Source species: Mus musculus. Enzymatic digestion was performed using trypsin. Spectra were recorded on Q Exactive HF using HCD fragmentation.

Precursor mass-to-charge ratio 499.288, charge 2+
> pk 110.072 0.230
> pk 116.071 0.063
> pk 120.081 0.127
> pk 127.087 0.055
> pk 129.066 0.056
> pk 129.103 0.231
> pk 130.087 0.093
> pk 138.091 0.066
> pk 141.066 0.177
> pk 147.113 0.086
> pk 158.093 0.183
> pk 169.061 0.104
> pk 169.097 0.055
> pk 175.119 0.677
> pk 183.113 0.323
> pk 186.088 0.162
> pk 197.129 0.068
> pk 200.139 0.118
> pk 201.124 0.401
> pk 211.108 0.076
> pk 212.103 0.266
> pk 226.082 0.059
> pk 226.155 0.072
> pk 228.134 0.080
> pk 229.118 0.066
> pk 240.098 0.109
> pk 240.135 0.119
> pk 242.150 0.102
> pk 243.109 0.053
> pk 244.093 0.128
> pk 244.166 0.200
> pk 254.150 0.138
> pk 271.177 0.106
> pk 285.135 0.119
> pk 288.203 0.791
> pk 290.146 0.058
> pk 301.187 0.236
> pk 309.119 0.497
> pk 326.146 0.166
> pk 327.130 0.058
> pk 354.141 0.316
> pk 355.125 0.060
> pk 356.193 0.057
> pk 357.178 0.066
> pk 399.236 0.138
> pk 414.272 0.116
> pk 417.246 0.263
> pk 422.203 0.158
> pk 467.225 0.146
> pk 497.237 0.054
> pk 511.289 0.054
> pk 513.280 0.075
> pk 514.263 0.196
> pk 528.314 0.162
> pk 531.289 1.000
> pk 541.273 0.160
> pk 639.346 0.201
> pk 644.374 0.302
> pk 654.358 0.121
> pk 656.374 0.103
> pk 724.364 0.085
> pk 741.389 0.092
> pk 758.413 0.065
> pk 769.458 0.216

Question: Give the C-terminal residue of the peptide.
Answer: K (lysine).

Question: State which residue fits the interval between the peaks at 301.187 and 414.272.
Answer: The spacing comes out at 113.085. That corresponds to leucine or isoleucine (L/I), residue mass 113.084.

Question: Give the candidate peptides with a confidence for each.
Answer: EVLQNLGPK (confident)

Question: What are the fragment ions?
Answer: 129.103 [y1-H2O], 130.087 [y1-NH3], 147.113 [y1], 201.124 [a2], 211.108 [b2-H2O], 226.155 [y2-H2O], 229.118 [b2], 244.166 [y2], 301.187 [y3], 414.272 [y4], 511.289 [y5-NH3], 528.314 [y5], 639.346 [y6-NH3], 656.374 [y6], 769.458 [y7]

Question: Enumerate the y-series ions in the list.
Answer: y1, y2, y3, y4, y5, y6 and y7.

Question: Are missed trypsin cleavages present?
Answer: Zero missed sites.